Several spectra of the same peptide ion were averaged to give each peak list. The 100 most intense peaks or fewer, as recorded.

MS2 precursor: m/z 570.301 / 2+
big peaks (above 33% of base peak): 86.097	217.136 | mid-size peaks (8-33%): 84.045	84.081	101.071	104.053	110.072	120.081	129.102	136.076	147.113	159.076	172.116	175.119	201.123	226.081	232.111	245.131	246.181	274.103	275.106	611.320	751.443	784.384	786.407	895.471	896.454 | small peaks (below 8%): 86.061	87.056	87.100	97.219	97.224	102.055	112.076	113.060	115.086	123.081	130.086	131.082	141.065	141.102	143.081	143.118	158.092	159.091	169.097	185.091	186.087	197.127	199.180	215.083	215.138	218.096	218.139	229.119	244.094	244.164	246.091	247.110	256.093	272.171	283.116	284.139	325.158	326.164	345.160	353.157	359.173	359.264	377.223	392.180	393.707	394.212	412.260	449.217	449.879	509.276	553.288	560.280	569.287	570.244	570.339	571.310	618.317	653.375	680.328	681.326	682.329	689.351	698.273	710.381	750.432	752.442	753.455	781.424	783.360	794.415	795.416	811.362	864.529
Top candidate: MINAVSFMVK, probability 99%
Calculated monoisotopic mass: 1138.5879 Da | Matched intensity: 43% | Bonds covered: 7 of 9 | Protein match: Large ribosomal subunit protein uL30 (rpmD, P0AG51) | Taxon: Escherichia coli
Labelled peaks: 84.081 (imm K-NH3), 86.097 (imm L/I), 87.056 (imm N), 87.100 (imm L/I isotope), 104.053 (imm M), 120.081 (imm F), 129.102 (y1-H2O), 130.086 (y1-NH3), 147.113 (y1), 217.136 (a2), 218.139 (a2 isotope), 245.131 (b2), 246.181 (y2), 359.173 (b3), 377.223 (y3), 611.320 (y5), 710.381 (y6), 781.424 (y7), 895.471 (y8)

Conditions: The sample comes from Escherichia coli. Fragmentation | HCD.